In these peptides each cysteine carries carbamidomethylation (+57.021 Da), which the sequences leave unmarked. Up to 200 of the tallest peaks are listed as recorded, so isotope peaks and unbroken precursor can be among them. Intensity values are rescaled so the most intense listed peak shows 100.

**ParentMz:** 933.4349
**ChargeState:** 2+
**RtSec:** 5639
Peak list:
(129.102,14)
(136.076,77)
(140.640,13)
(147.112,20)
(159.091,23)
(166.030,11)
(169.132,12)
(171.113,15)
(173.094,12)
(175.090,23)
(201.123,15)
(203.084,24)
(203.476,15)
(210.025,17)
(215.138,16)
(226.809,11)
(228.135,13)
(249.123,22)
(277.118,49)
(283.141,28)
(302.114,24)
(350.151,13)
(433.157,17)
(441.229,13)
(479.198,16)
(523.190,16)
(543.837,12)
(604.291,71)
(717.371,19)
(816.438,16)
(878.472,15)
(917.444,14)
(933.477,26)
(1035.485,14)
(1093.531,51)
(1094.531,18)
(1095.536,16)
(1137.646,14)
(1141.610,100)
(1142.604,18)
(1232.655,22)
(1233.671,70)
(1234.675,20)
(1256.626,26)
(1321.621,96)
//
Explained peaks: y1 +K = 147.11, y5 = 604.29, y6 +I = 717.37, y7 +V = 816.44, y10 +PDL = 1141.61, y11 +D = 1256.63, b2 +AM = 203.08, b3 +F = 350.15, b4 +E = 479.20, y1-H2O = 129.10, a2 = 175.09, y10 iso1 = 1142.60
Rank 1: AMFEMDPDLVIDQVDK
Probability correct: 0.99
Molecular formula: C81H128N18O28S2
Residues the ladder does not order: A1-M2, P7-L9, D12-D15

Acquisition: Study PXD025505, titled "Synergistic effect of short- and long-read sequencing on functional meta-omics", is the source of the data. Recorded for this sample: organism: human gut metagenome; material: feces; clinical group: healthy; extract: protein fraction from sequential DNA/RNA/protein extraction, in-gel tryptic digest. Proteins were cut into peptides with trypsin. Spectrometer: Q Exactive HF.